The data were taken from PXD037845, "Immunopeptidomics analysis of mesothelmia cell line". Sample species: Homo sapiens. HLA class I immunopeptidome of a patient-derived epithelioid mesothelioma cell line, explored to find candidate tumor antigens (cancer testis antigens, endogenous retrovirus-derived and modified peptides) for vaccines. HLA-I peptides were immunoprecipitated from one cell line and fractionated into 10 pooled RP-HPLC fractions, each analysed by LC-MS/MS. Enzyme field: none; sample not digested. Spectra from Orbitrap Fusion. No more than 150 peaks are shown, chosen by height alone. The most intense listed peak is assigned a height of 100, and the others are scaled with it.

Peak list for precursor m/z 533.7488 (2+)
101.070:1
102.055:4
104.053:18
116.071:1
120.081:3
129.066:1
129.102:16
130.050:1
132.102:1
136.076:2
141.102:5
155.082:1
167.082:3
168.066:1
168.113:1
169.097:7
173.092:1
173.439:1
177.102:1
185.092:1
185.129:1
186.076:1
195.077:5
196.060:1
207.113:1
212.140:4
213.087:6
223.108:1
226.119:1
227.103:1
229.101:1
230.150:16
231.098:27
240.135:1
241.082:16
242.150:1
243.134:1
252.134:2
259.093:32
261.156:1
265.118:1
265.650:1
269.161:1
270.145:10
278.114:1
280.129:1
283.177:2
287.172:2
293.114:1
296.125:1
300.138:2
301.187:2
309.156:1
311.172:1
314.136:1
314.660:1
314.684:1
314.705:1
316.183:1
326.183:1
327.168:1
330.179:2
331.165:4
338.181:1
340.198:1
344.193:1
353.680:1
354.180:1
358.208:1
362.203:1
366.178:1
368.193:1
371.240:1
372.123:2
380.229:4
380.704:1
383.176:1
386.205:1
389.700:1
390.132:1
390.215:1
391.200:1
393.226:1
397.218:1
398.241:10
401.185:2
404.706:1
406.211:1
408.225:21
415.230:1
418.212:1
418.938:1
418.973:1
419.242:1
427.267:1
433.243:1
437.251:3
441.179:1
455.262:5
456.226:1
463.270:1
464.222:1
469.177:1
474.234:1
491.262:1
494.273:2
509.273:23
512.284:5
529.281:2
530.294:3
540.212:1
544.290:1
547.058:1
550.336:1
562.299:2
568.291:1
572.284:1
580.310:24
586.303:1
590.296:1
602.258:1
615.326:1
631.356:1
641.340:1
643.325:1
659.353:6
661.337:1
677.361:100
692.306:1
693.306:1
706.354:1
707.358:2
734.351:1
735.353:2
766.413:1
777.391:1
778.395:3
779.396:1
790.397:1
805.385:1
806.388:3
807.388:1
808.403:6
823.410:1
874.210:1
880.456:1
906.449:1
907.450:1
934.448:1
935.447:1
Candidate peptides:
#1 EEMPATKGGF (secure, 99%)
PTMs: none
Monoisotopic mass: 1065.4801 Da
Error: +2.8 ppm
Backbone bonds with an ion: 7 of 9
Organism: Homo sapiens
Order taken from the database: G9-F10
Marked peaks:
102.055,a1
104.053,imm. M
120.081,imm. F
141.102,internal-PA-CO
155.082,internal-AT-H2O
169.097,internal-PA
173.092,internal-AT
212.140,internal-TK-H2O
223.108,y2
229.101,internal-MP
230.150,internal-TK
231.098,a2
241.082,b2-H2O
252.134,internal-PAT-H2O
259.093,b2
269.161,internal-TKG-H2O
270.145,internal-PAT
280.129,y3
283.177,internal-ATK-H2O
287.172,internal-TKG
300.138,internal-MPA
301.187,internal-ATK
330.179,y7-H2O++
344.193,internal-TKGG
358.208,internal-ATKG
372.123,b3-H2O
390.132,b3
390.215,y4-H2O
391.200,y4-NH3
398.241,internal-PATK
401.185,internal-MPAT
404.706,y8++
408.225,y4
455.262,internal-PATKG
469.177,b4-H2O
491.262,y5-H2O
509.273,y5
512.284,internal-PATKGG
540.212,b5-H2O
562.299,y6-H2O
580.310,y6
659.353,y7-H2O
677.361,y7
790.397,y8-H2O
808.403,y8